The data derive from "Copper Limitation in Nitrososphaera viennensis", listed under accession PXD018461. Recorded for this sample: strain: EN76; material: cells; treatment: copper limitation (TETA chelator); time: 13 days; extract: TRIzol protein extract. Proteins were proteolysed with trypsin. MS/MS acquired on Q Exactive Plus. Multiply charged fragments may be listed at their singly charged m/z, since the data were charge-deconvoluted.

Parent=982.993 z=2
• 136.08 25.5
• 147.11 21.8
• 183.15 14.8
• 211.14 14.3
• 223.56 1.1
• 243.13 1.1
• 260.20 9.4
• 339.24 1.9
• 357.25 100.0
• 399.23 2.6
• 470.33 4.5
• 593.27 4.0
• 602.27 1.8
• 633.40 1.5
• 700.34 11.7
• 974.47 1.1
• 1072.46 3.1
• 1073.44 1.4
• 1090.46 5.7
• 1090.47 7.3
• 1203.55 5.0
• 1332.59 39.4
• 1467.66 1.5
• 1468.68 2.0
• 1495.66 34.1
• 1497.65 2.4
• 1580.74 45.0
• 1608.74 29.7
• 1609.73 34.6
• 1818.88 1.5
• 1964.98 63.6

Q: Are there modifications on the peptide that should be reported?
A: Yes. What should be reported: carbamidomethylation on C6.

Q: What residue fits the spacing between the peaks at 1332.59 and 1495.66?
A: gap=163.07; residue=tyrosine (Y); residue mass=163.06

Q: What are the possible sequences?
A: RLEWDC[Carbamidomethyl]ETIEYIPLK
Confidence: confident, 99%
Other possibilities: none

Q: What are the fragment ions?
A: 136.08 is imm. Y; 147.11 is y1; 183.15 is int. IP-CO; 211.14 is int. IP; 243.13 is int. LE; 260.20 is y2; 339.24 is y3-H2O; 357.25 is y3; 399.23 is b3; 470.33 is y4; 593.27 is b9-H2O^2+; 602.27 is b9^2+; 633.40 is y5; 700.34 is b5; 974.47 is precursor-NH3^2+; 1072.46 is b8-H2O; 1073.44 is b8-NH3; 1090.46 is b8; 1203.55 is b9; 1332.59 is b10; 1467.66 is a11; 1495.66 is b11; 1580.74 is a12; 1608.74 is b12; 1818.88 is b14; 1964.98 is precursor

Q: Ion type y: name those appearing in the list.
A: y1, y2, y3, y4 and y5.

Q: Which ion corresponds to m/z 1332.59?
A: It is b10 at m/z 1332.59: the first 10 residues (RLEWDCETIE), charge 1+.